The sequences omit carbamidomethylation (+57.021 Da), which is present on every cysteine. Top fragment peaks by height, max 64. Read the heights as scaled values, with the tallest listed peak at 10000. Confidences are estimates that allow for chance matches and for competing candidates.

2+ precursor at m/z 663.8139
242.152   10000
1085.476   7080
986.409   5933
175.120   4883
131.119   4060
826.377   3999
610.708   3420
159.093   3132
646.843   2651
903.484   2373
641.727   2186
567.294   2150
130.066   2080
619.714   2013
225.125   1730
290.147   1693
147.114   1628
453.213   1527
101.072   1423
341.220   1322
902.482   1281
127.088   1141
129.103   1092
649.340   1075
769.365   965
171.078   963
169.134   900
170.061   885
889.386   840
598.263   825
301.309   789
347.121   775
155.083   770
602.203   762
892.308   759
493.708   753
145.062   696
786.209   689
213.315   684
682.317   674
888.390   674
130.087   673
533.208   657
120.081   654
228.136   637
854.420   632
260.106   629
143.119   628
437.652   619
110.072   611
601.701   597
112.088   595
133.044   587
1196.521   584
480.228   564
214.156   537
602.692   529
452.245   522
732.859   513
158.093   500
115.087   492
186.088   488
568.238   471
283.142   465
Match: LQVCGSDGATYR
Probability correct: 0.99
Modified residues: only the fixed ones
Elemental formula: C54H87N17O20S
Theoretical neutral mass: 1325.6034 Da
Cleavages seen: 7 of 11
Source protein: Follistatin-related protein 3 (FSTL3, O95633)
Position in protein: 132-143
Measured neutral mass: 1325.613 Da
Order not fixed by the main ion series: L1-Q2, G5-S6, G8-A9, T10-Y11
Peak identities:
101.072,immonium Q
112.088,immonium R-NH3
133.044,immonium C(cam)
145.062,int(GS)
158.093,y1-NH3
175.120,y1
214.156,a2
225.125,b2-NH3
228.136,int(QV)
242.152,b2
260.106,int(VC)
341.220,b3
493.708,y9++
567.294,y5
598.263,y11-H2O++
682.317,y6
826.377,y8
888.390,b9
986.409,y9
1085.476,y10
1196.521,y11-NH3

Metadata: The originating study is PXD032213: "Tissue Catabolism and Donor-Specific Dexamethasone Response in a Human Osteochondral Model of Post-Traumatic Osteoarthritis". Sample organism: Homo sapiens. Proteins were cut into peptides with trypsin. Mass spectrometer: Q Exactive HF-X. Fragmentation method: HCD.